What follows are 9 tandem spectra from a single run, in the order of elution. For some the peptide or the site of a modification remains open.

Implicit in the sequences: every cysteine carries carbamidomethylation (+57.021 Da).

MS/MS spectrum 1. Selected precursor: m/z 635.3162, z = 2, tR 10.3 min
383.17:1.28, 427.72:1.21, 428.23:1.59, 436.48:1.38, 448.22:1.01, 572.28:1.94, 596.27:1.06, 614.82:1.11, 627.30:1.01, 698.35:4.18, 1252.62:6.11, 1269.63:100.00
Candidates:
* TAQDRPQPSNR (confidence 60%)
* none of these (confidence 40%)
Precursor neutral mass: 1268.618 Da
Annotated peaks: 698.35 [y6], 572.28 [b5], 1269.63 [prec]

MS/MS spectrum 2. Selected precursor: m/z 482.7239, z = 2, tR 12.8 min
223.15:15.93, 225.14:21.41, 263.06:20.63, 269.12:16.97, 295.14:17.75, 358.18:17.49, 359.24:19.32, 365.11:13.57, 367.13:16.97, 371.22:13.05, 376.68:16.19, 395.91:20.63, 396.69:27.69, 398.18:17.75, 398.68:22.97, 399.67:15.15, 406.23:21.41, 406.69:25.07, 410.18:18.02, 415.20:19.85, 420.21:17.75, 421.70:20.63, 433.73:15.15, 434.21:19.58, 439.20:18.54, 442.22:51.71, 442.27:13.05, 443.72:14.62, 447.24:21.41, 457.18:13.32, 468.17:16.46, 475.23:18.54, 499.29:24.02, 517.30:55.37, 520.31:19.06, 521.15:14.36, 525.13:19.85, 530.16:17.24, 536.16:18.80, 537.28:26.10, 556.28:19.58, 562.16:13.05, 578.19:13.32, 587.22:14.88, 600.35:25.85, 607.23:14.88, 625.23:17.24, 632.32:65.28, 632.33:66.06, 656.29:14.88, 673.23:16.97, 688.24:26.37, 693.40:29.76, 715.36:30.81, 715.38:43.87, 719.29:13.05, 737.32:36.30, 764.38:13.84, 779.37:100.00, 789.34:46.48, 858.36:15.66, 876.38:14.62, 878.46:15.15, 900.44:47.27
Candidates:
* ANM(+15.99)DEQLK (confidence 90%)
Intensity explained: 21%; Backbone bonds with an ion: 3 of 7; From protein: Phosphomethylpyrimidine synthase (thiC, B8GX84); Residues: 425-432; Precursor neutral mass: 963.433 Da; Residues the ladder does not order: A1-N2, E5-K8
Annotated peaks: 517.30 [y4], 632.32 [y5], 779.37 [y6], 371.22 [y3-NH3], 499.29 [y4-H2O], 715.36 [y6-CH4SO], 876.38 [y7-NH3], 269.12 [b3-CH4SO]

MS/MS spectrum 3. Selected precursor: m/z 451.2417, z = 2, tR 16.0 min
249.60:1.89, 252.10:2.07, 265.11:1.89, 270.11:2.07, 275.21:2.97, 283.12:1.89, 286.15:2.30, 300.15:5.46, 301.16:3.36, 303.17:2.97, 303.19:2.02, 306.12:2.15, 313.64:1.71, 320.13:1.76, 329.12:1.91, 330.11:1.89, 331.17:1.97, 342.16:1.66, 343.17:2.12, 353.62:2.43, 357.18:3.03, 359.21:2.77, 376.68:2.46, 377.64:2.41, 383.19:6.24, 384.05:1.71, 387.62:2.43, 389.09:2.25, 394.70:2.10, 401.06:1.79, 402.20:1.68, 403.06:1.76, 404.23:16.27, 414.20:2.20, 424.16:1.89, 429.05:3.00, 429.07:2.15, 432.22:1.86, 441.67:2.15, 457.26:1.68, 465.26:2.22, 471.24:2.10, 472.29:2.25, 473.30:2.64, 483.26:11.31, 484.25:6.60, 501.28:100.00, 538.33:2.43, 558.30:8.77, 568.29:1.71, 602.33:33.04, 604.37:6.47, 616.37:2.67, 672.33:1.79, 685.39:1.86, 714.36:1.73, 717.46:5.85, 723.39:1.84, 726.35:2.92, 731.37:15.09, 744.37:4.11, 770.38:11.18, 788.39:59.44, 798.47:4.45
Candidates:
* LGETPTAGR (confidence 99%)
Intensity explained: 69%; Backbone bonds with an ion: 6 of 8; From protein: Integral membrane protein (CCNA_00516, A0A0H3C5M9); Residues: 153-161; Precursor neutral mass: 900.469 Da; Residues the ladder does not order: A7-R9
Annotated peaks: 303.17 [y3], 404.23 [y4], 501.28 [y5], 602.33 [y6], 731.37 [y7], 788.39 [y8], 394.70 [y8++], 300.15 [b3], 286.15 [y3-NH3], 483.26 [y5-H2O], 484.25 [y5-NH3], 357.18 [y7-H2O++], 770.38 [y8-H2O], 383.19 [b4-H2O]

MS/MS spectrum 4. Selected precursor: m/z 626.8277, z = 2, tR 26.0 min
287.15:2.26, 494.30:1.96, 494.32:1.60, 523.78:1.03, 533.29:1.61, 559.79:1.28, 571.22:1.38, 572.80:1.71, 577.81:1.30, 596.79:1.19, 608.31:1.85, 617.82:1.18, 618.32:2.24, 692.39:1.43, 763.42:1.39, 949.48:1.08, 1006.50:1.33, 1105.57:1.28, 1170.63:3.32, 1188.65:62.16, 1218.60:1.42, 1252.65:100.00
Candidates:
* FRGELTM(+15.99)LGGR (confidence 90%)
Intensity explained: 56%; Backbone bonds with an ion: 3 of 10; From protein: Single-stranded DNA-binding protein (ssb, Q9A894); Residues: 107-117; Precursor neutral mass: 1251.641 Da; Residues the ladder does not order: G3-E4, L5-R11
Annotated peaks: 763.42 [y7], 949.48 [y9], 1105.57 [y10], 287.15 [b2-NH3], 617.82 [prec-H2O++], 618.32 [prec-NH3++], 1252.65 [prec]

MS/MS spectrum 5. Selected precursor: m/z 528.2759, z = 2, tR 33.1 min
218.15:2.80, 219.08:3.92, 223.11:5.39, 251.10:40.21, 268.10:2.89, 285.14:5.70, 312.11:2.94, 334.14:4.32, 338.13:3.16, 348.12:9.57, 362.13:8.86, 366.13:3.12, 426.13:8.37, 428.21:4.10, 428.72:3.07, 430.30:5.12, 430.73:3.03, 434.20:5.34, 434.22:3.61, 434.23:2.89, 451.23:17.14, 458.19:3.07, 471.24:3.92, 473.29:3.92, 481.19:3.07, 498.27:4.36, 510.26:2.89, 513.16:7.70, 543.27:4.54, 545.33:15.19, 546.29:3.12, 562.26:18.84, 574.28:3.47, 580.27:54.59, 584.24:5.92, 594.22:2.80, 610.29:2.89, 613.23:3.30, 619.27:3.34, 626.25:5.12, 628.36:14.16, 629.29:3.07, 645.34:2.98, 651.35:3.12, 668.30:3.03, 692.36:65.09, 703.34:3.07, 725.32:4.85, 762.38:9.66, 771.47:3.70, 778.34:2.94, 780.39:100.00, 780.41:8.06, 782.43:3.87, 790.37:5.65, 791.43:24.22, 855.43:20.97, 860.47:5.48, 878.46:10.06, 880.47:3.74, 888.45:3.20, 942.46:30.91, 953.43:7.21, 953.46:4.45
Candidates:
* LSYM(+15.99)DVLAK (confidence 99%)
Intensity explained: 35%; Backbone bonds with an ion: 7 of 8; From protein: Uridylate kinase (pyrH, Q9A705); Residues: 188-196; Precursor neutral mass: 1054.537 Da; Residues the ladder does not order: A8-K9
Annotated peaks: 218.15 [y2], 430.30 [y4], 545.33 [y5], 692.36 [y6], 855.43 [y7], 428.21 [y7++], 942.46 [y8], 626.25 [b5], 725.32 [b6], 628.36 [y6-CH4SO], 791.43 [y7-CH4SO], 878.46 [y8-CH4SO], 362.13 [internal M(+15.99)DV], 426.13 [internal YM(+15.99)D], 513.16 [internal SYM(+15.99)D]

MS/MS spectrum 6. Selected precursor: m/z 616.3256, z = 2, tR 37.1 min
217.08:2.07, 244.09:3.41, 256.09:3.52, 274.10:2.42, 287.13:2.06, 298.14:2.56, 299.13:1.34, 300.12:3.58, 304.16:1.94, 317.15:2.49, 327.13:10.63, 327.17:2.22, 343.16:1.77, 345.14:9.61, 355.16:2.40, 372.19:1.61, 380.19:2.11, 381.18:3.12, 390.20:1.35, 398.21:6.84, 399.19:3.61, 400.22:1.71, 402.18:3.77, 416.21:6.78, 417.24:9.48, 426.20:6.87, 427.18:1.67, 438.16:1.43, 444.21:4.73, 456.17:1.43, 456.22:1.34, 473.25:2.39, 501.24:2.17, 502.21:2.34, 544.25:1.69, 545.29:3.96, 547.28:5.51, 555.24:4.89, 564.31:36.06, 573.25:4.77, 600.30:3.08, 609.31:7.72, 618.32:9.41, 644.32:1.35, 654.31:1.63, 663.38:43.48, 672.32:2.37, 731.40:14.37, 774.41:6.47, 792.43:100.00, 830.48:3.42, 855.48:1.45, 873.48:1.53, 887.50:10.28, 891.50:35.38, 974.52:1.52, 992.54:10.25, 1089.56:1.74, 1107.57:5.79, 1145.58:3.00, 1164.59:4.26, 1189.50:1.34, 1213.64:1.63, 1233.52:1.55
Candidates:
* TGWGVLAVEGSR (confidence 90%)
Intensity explained: 12%; Backbone bonds with an ion: 5 of 11; From protein: Crossover junction endodeoxyribonuclease RuvC (ruvC, Q9A3G6); Residues: 21-32; Precursor neutral mass: 1230.637 Da; Residues the ladder does not order: T1-W3, V8-R12
Annotated peaks: 547.28 [y5], 618.32 [y6], 731.40 [y7], 830.48 [y8], 887.50 [y9], 402.18 [b4], 501.24 [b5], 600.30 [y6-H2O], 473.25 [a5]

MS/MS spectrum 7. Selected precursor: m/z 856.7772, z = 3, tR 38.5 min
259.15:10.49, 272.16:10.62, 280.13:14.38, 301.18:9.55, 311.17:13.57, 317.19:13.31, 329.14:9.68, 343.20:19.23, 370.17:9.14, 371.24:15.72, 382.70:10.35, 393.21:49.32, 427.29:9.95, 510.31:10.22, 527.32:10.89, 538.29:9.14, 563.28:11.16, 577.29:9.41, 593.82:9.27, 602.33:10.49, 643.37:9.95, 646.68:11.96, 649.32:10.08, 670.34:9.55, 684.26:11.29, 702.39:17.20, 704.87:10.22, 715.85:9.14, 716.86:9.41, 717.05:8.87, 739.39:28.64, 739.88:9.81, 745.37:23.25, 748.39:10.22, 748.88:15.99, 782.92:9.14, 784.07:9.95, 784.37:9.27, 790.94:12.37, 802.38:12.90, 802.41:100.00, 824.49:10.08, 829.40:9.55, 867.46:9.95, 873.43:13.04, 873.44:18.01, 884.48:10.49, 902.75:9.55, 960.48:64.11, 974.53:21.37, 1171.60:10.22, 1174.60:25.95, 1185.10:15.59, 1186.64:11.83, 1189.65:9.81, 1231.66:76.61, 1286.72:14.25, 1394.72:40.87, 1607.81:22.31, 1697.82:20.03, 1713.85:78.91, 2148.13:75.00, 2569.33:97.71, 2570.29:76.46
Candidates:
* LSGYPLHVVHQYTISAGEALDAAR (confidence 90%)
Intensity explained: 37%; Backbone bonds with an ion: 10 of 23; From protein: Exopolyphosphatase (ppx1, A0A0H3C928); Residues: 219-242; Precursor neutral mass: 2567.310 Da; Residues the ladder does not order: L1-Y4, P5-V8, V9-Q11, E18-D21, A22-R24
Annotated peaks: 317.19 [y3], 745.37 [y7], 802.41 [y8], 873.44 [y9], 960.48 [y10], 1174.60 [y12], 2148.13 [y20], 867.46 [b8], 1231.66 [b11], 1394.72 [b12], 748.39 [b13++], 739.39 [b13-H2O++], 739.88 [b13-NH3++], 272.16 [internal ISA]

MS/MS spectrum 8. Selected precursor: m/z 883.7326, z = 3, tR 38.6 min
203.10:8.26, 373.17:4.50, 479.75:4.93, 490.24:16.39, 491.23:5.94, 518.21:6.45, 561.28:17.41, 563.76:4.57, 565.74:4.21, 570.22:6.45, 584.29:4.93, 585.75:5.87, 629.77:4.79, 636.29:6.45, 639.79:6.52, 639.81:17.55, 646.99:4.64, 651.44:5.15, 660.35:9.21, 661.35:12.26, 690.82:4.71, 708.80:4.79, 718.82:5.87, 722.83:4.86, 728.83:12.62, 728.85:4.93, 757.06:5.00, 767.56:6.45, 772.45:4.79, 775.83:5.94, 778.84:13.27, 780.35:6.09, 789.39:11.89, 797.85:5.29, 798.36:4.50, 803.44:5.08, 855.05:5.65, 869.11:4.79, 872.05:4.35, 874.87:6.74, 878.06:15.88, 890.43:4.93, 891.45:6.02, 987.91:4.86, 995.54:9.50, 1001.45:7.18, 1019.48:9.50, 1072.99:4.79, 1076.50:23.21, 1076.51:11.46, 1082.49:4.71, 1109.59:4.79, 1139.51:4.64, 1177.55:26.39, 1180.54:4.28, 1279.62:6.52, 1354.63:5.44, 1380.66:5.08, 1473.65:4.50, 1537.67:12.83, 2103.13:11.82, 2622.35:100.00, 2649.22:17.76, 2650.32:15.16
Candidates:
* AWSVHGSGMDELTTTGETEVAEWR (confidence 90%)
Intensity explained: 26%; Backbone bonds with an ion: 9 of 23; From protein: Anthranilate phosphoribosyltransferase (trpD, B8GWP8); Residues: 217-240; Precursor neutral mass: 2648.176 Da; Residues the ladder does not order: A1-T13, E22-R24
Annotated peaks: 490.24 [y3], 561.28 [y4], 660.35 [y5], 789.39 [y6], 890.43 [y7], 1019.48 [y8], 1076.50 [y9], 1177.55 [y10], 639.81 [y11++], 570.22 [b11-H2O++], 878.06 [prec-NH3+++]

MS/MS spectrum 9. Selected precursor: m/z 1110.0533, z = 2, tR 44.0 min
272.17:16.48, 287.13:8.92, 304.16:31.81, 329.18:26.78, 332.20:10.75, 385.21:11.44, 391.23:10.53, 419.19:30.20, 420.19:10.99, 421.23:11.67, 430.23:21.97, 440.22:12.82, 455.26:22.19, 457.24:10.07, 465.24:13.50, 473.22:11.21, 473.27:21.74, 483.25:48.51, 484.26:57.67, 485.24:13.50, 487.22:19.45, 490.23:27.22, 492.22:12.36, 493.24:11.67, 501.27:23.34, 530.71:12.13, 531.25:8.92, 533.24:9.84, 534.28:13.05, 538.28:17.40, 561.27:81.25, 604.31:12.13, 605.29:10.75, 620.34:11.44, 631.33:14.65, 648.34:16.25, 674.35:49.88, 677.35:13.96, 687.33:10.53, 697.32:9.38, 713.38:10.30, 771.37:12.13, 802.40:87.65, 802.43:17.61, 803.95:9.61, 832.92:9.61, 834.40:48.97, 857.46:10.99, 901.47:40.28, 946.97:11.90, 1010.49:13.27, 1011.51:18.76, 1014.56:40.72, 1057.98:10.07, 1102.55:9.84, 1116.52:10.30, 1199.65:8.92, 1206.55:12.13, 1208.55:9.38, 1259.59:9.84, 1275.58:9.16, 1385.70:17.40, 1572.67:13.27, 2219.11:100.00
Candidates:
* TVQTAFGEADNALVQLAADER (confidence 99%)
Intensity explained: 48%; Backbone bonds with an ion: 14 of 20; From protein: Outer membrane protein oprM (CCNA_03299, A0A0H3CB93); Residues: 402-422; Precursor neutral mass: 2218.092 Da; Residues the ladder does not order: T1-Q3, G7-E8, A9-D10, N11-A12, E20-R21
Annotated peaks: 304.16 [y2], 419.19 [y3], 490.23 [y4], 561.27 [y5], 674.35 [y6], 802.40 [y7], 901.47 [y8], 1014.56 [y9], 1199.65 [y11], 1385.70 [y13], 329.18 [b3], 430.23 [b4], 501.27 [b5], 648.34 [b6], 834.40 [b8], 287.13 [y2-NH3], 483.25 [b5-H2O], 473.27 [a5], 620.34 [a6]

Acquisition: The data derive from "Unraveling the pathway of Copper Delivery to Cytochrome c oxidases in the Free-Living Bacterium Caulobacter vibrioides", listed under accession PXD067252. Source organism: Caulobacter vibrioides NA1000. Sample details: strain: NA1000; material: whole cells. The protein sample was treated with trypsin for digestion. Spectrometer: timsTOF Pro.